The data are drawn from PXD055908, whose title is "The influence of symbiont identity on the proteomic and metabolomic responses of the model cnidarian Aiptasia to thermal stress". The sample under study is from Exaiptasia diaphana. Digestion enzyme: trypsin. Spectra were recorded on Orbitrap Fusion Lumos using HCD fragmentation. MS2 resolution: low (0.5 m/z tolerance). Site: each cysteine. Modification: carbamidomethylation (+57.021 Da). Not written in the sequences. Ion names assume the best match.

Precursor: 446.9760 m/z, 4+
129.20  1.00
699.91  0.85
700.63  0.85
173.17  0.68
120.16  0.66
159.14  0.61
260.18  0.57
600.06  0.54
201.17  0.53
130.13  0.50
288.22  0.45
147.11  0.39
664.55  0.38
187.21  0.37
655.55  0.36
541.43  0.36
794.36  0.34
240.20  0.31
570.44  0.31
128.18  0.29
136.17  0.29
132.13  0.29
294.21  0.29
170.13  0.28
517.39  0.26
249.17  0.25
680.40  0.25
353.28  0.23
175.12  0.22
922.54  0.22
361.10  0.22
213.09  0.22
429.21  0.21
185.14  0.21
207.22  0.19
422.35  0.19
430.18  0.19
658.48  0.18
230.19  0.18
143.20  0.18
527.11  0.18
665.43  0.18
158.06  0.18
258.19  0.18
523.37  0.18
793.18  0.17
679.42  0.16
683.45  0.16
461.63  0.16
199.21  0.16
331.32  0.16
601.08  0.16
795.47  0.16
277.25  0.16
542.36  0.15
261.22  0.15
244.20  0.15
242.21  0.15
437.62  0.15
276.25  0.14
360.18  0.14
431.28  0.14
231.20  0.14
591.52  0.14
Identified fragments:
y1	147.11
y2	294.21
y3	422.35
y5	679.42
y6	794.36
y7	922.54
y9++	600.06
y10++	664.55
y11++	699.91
y12++	793.18
b2	201.17
y1-H2O	129.20
y2-NH3	277.25
a2	173.17
y2-H2O or y4++	276.25
imm F	120.16
imm W	159.14
y6 iso1	795.47
Ranked matches:
  VTWAEFEKDQEKFK - very strong
Formula: C83H121N19O25
Theoretical neutral mass: 1783.8781 Da
Mass error: -1.8 ppm
Explained intensity: 40%
Backbone bonds with an ion: 10 of 13
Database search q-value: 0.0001
Precursor neutral mass: 1783.875 Da